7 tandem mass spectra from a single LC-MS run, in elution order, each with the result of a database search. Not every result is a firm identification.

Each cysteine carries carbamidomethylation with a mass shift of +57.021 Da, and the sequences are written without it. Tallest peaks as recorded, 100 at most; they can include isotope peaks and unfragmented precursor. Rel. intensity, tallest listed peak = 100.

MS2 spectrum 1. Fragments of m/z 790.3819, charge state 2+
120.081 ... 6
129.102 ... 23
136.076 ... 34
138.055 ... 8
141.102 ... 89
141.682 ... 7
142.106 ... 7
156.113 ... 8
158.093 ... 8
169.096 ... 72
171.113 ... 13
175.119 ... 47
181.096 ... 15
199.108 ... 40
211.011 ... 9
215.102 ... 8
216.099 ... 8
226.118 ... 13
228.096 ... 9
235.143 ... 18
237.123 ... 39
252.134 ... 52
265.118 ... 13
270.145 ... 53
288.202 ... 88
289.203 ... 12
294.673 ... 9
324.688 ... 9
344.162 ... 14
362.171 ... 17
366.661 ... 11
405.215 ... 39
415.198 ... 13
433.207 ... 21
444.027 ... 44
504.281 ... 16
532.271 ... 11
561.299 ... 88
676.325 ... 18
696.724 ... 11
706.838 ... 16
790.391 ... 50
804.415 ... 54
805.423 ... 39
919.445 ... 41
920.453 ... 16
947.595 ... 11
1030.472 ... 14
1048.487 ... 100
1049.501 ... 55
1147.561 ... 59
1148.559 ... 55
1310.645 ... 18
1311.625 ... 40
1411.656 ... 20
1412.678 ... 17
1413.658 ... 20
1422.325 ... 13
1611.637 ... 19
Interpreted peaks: 175.119 [y1 +R], 288.202 [y2 +L], 561.299 [y5 +SGE], 676.325 [y6 +D], 804.415 [y7 +K], 919.445 [y8 +D], 1048.487 [y9 +E], 1147.561 [y10 +V], 1411.656 [y12 +TY], 169.096 [b2 +AP], 270.145 [b3 +T], 433.207 [b4 +Y], 532.271 [b5 +V], 158.093 [y1-17], 1030.472 [y9-18], 252.134 [b3-18], 415.198 [b4-18], 141.102 [a2], 405.215 [a4], 504.281 [a5], 171.113 [internal-PT-28], 181.096 [internal-PT-18], 199.108 [internal-PT], 237.123 [internal-TY-28], 265.118 [internal-TY], 344.162 [internal-PTY-18], 362.171 [internal-PTY], 136.076 [imm. Y], 142.106 [a2 M+1], 289.203 [y2 M+1], 805.423 [y7 M+1], 920.453 [y8 M+1], 1148.559 [y10 M+1]
Rank 1: APTYVEDKDSGELR
ID confidence: 0.99

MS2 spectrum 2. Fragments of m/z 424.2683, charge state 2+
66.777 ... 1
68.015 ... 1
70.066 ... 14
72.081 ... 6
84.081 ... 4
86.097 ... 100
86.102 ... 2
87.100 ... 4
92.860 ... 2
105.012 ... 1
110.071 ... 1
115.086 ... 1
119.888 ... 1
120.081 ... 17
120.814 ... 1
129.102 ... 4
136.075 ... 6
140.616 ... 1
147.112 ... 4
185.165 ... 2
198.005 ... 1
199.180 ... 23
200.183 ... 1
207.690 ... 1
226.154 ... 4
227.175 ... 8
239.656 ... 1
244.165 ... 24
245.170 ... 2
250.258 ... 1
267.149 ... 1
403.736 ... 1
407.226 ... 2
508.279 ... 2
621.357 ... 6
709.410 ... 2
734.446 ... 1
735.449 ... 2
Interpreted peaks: 147.112 [y1 +K], 244.165 [y2 +P], 407.226 [y3 +Y], 508.279 [y4 +T], 621.357 [y5 +I], 734.446 [y6 +L], 227.175 [b2 +LL], 129.102 [y1-18], 226.154 [y2-18], 199.180 [a2], 70.066 [imm. P], 84.081 [imm. K-17], 86.097 [imm. L/I], 136.075 [imm. Y], 87.100 [imm. L/I M+1], 200.183 [a2 M+1], 245.170 [y2 M+1]
Rank 1: LLITYPK
ID confidence: 0.99

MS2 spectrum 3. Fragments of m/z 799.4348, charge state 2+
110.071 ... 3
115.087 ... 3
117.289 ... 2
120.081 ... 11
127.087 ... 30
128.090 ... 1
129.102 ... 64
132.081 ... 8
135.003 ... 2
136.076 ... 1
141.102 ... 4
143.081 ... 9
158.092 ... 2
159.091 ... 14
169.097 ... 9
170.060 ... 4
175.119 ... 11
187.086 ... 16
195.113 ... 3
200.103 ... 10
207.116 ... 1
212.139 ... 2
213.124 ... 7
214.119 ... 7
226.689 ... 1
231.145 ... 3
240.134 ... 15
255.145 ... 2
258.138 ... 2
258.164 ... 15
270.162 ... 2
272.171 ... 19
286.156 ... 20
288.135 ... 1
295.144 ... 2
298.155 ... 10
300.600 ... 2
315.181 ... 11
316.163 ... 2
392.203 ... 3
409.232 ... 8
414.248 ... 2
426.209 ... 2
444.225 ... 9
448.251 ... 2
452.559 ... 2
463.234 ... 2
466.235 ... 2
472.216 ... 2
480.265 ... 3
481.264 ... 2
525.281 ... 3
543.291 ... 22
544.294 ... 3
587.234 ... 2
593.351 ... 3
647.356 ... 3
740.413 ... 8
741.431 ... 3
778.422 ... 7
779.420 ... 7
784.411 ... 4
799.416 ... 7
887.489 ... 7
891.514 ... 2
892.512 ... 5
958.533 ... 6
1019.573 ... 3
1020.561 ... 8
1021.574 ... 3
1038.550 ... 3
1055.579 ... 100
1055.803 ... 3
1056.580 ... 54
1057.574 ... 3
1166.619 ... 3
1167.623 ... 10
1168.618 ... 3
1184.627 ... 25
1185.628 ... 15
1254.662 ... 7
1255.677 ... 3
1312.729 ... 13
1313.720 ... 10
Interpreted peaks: 175.119 [y1 +R], 272.171 [y2 +P], 409.232 [y3 +H], 480.265 [y4 +A], 593.351 [y5 +L], 740.413 [y6 +F], 887.489 [y7 +F], 958.533 [y8 +A], 1055.579 [y9 +P], 1184.627 [y10 +E], 1312.729 [y11 +K], 286.156 [b2 +VW], 414.248 [b3 +K], 543.291 [b4 +E], 158.092 [y1-17], 255.145 [y2-17], 392.203 [y3-17], 463.234 [y4-17], 1038.550 [y9-17], 1166.619 [y10-18], 525.281 [b4-18], 258.164 [a2], 141.102 [internal-PA-28], 169.097 [internal-PA], 295.144 [internal-FF], 315.181 [internal-WK], 316.163 [internal-PAF], 444.225 [internal-WKE], 647.356 [internal-PAFFLA], 110.071 [imm. H], 120.081 [imm. F], 159.091 [imm. W], 544.294 [b4 M+1], 1056.580 [y9 M+1], 1057.574 [y9 M+2], 1185.628 [y10 M+1]
Rank 1: VWKEPAFFLAHPR
ID confidence: 0.99

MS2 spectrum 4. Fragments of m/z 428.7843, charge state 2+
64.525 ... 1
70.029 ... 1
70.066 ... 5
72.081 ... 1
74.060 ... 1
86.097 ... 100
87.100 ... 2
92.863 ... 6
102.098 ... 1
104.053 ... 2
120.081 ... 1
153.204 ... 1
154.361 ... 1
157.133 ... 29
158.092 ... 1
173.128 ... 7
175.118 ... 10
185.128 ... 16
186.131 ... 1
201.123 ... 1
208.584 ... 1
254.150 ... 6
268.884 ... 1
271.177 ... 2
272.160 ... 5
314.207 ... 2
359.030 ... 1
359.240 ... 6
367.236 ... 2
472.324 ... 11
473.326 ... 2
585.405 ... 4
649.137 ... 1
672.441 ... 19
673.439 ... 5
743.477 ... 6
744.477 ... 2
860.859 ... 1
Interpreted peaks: 175.118 [y1 +R], 359.240 [y3 +AL], 472.324 [y4 +I], 585.405 [y5 +I], 672.441 [y6 +S], 743.477 [y7 +A], 185.128 [b2 +LA], 272.160 [b3 +S], 158.092 [y1-17], 271.177 [y2-17], 254.150 [b3-18], 367.236 [b4-18], 157.133 [a2], 173.128 [internal-SI-28], 201.123 [internal-SI], 314.207 [internal-SII], 86.097 [imm. L/I], 87.100 [imm. L/I M+1], 186.131 [b2 M+1], 473.326 [y4 M+1], 673.439 [y6 M+1], 744.477 [y7 M+1]
Rank 1: LASIIALR
ID confidence: 0.50
Could also be: LASLLALR (prob. 0.50)

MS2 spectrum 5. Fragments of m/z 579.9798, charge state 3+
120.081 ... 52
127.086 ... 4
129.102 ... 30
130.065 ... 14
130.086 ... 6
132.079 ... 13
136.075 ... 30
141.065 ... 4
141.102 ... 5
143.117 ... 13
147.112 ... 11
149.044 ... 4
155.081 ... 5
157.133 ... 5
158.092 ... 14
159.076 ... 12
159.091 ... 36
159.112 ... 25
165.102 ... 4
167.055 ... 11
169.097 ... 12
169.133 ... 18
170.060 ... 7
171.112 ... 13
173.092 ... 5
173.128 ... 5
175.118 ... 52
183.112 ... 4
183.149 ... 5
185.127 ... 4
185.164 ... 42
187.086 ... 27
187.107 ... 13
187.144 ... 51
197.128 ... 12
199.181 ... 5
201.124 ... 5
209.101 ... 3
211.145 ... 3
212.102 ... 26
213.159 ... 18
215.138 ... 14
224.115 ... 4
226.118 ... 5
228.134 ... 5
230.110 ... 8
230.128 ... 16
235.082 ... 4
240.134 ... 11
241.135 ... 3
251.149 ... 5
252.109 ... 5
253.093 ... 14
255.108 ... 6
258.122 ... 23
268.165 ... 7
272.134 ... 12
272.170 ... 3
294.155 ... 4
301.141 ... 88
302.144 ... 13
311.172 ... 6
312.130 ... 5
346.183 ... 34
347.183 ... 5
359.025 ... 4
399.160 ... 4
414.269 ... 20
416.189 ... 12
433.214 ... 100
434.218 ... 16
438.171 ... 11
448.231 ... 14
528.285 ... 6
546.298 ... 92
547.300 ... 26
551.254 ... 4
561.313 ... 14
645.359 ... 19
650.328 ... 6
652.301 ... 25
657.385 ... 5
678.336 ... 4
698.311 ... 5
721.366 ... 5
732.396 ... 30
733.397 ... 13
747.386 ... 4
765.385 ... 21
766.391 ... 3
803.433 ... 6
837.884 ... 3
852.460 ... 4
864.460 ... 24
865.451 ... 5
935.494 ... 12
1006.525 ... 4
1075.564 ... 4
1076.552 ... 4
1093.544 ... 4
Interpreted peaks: 175.118 [y1 +R], 346.183 [y3 +GN], 433.214 [y4 +S], 546.298 [y5 +L], 645.359 [y6 +V], 732.396 [y7 +S], 803.433 [y8 +A], 215.138 [b2 +TI], 652.301 [b6], 765.385 [b7 +L], 864.460 [b8 +V], 935.494 [b9 +A], 1006.525 [b10 +A], 158.092 [y1-17], 272.134 [y2-17], 416.189 [y4-17], 528.285 [y5-18], 197.128 [b2-18], 311.172 [b3-18], 187.144 [a2], 141.065 [internal-AS-18], 143.117 [internal-VA-28], 159.076 [internal-AS], 159.112 [internal-SV-28], 169.097 [internal-SV-18], 171.112 [internal-VA], 173.128 [internal-LS-28], 183.112 [internal-LS-18], 185.164 [internal-LV-28], 187.107 [internal-SV], 201.124 [internal-LS], 209.101 [internal-AH], 213.159 [internal-LV], 228.134 [internal-IN], 253.093 [internal-HD], 438.171 [internal-NAHD], 347.183 [y3 M+1], 434.218 [y4 M+1], 547.300 [y5 M+1], 733.397 [y7 M+1], 766.391 [b7 M+1]
Rank 1: TINAHDLVAASVLSGNR
ID confidence: 0.99

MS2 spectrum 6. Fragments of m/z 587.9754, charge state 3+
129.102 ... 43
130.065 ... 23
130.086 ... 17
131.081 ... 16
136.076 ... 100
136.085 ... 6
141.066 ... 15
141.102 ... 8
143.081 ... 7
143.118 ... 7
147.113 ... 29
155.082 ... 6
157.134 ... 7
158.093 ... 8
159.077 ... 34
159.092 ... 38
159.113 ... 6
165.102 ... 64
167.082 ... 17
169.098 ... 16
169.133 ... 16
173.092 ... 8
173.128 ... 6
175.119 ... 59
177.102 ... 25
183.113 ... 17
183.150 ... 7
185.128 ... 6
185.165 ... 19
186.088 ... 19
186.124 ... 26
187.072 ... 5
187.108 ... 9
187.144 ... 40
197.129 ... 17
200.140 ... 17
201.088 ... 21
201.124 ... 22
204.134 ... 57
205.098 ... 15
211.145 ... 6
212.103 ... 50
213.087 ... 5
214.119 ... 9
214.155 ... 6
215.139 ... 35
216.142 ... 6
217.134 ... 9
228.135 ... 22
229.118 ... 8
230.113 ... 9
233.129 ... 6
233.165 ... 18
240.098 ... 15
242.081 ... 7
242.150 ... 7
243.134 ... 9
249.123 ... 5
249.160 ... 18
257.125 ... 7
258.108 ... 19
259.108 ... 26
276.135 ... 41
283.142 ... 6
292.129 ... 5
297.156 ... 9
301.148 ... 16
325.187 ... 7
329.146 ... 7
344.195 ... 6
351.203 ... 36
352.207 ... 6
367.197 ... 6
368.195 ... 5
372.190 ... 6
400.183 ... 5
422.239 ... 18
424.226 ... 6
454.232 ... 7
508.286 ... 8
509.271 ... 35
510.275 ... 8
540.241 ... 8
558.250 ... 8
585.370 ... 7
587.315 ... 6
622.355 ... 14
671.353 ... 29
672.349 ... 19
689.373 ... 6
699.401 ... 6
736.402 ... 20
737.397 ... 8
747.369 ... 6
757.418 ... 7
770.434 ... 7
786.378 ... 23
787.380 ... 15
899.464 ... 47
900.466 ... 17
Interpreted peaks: 147.113 [y1 +K], 204.134 [y2 +G], 351.203 [y3 +F], 422.239 [y4 +A], 509.271 [y5 +S], 622.355 [y6 +L], 736.402 [y7 +N], 159.077 [b2 +AS], 230.113 [b3 +A], 301.148 [b4 +A], 558.250 [b6 +EQ], 129.102 [y1-18], 130.086 [y1-17], 186.124 [y2-18], 187.108 [y2-17], 141.066 [b2-18], 212.103 [b3-18], 283.142 [b4-18], 540.241 [b6-18], 131.081 [a2], 257.125 [internal-AAN], 276.135 [internal-AFG], 329.146 [internal-AEQ], 400.183 [internal-AAEQ], 352.207 [y3 M+1], 510.275 [y5 M+1]
Rank 1: ASAAEQLAANVNLSAFGK
ID confidence: 0.99

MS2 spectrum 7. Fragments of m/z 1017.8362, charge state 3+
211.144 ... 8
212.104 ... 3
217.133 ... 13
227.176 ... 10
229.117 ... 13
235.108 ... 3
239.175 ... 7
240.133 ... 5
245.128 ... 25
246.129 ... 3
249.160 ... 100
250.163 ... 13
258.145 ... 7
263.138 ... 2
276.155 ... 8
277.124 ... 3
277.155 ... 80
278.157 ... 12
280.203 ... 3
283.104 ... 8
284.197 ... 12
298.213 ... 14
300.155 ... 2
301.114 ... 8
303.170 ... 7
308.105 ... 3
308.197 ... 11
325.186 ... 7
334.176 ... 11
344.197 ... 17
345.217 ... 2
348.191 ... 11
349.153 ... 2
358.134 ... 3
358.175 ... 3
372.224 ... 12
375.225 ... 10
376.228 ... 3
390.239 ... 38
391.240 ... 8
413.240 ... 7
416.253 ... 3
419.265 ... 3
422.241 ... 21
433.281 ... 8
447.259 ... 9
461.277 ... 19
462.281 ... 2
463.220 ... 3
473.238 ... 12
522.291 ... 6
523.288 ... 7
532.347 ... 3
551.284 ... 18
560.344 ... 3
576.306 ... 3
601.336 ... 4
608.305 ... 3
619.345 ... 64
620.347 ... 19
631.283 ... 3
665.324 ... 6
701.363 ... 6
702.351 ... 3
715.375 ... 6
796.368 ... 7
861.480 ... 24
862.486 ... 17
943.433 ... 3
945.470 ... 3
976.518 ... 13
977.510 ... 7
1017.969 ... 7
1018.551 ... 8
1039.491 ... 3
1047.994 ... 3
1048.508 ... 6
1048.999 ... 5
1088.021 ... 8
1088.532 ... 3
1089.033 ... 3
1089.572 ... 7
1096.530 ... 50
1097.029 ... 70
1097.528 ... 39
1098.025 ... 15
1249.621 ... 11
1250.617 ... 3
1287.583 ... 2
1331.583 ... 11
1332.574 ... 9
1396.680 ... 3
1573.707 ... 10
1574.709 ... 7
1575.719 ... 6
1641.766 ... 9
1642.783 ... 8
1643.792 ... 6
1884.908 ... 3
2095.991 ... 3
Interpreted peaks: 276.155 [y2 +EK], 375.225 [y3 +V], 522.291 [y4 +F], 619.345 [y5 +P], 861.480 [y8 +GGK], 976.518 [y9 +D], 1249.621 [y11 +CI], 1396.680 [y12 +F], 1641.766 [y15 +GGM], 1047.994 [y19^2], 1096.530 [y20^2 +P], 277.155 [b2 +YI], 390.239 [b3 +L], 461.277 [b4 +A], 560.344 [b5 +V], 258.145 [y2-18], 601.336 [y5-18], 422.241 [y8-18^2], 1039.491 [y19-17^2], 1088.021 [y20-17^2], 1287.583 [y24-17^2], 372.224 [b3-18], 249.160 [a2], 433.281 [a4], 532.347 [a5], 211.144 [internal-PL], 212.104 [internal-NP], 217.133 [internal-PF-28], 227.176 [internal-IL], 229.117 [internal-VE], 245.128 [internal-PF], 283.104 [internal-EGN-18], 284.197 [internal-LAV], 298.213 [internal-ILA], 300.155 [internal-AVE], 301.114 [internal-EGN], 308.105 [internal-FC], 308.197 [internal-PPL], 325.186 [internal-PLN], 344.197 [internal-PFV], 358.134 [internal-NEGG], 358.175 [internal-DGGK], 413.240 [internal-LAVE], 473.238 [internal-PFVE], 551.284 [internal-PPLNE], 608.305 [internal-PPLNEG], 246.129 [internal-PF M+1], 250.163 [a2 M+1], 278.157 [b2 M+1], 376.228 [y3 M+1], 391.240 [b3 M+1], 462.281 [b4 M+1], 620.347 [y5 M+1], 862.486 [y8 M+1], 1088.532 [y20-17^2 M+1], 1089.033 [y20-17^2 M+2], 1097.029 [y20^2 M+1], 1097.528 [y20^2 M+2], 1098.025 [y20^2 M+3], 1250.617 [y11 M+1], 1642.783 [y15 M+1], 1643.792 [y15 M+2]
Rank 1: YILAVEGNPPLNEGGMFCIDGGKPFVEK
ID confidence: 0.99

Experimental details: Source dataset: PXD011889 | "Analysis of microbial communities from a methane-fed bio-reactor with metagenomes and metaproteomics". Microbial communities from a methane-fed bioreactor using selenate as the electron acceptor were studied to link community members to methane oxidation and selenate reduction. Metagenomes from biological replicates served as the protein database for metaproteomic detection of expressed proteins. Recorded for this sample: organism: bioreactor microbial community (Methylocystis, Pseudoxanthomonas, Meiothermus); treatment: methane with selenate as electron acceptor. The digesting enzyme was trypsin. The fragmentation method was HCD, and the measurements were made on Q Exactive Plus.